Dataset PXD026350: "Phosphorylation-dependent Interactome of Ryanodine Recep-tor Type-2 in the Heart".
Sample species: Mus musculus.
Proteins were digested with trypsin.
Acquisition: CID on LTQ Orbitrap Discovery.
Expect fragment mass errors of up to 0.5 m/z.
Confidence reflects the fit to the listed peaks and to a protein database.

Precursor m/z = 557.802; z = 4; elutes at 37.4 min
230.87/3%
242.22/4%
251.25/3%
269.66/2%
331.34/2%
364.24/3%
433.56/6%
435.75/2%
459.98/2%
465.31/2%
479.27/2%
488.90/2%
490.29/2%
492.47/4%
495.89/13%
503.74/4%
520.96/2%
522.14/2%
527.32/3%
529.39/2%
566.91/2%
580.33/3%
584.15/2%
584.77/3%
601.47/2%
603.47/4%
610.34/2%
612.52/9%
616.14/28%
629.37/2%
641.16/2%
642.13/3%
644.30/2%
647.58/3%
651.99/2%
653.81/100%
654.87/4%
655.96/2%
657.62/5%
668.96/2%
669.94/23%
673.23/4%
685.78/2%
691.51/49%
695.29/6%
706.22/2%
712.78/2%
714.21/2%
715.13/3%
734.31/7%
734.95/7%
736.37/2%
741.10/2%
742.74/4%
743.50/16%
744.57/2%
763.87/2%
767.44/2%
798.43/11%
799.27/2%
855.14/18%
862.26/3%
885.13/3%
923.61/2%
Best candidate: [+57.0215]-VILHLKEDQTEYLEERR
Confidence in the match: toss-up
Lower-ranked matches: VILH[+57.0215]LKEDQTEYLEERR (long shot)
Localization is not certain.
Measured neutral mass: 2227.179 Da
Fragment matches (first sequence): 331.34 y2+ +RR | 612.52 y9++ | 669.94 y10++ +D | 734.31 y11++ +E | 798.43 y12++ +K | 855.14 y13++ +L | 923.61 y14++ +H | 616.14 y14+++ | 653.81 y15+++ +L | 691.51 y16+++ +I | 885.13 b14++ | 743.50 b6-H2O+ | 242.22 a2+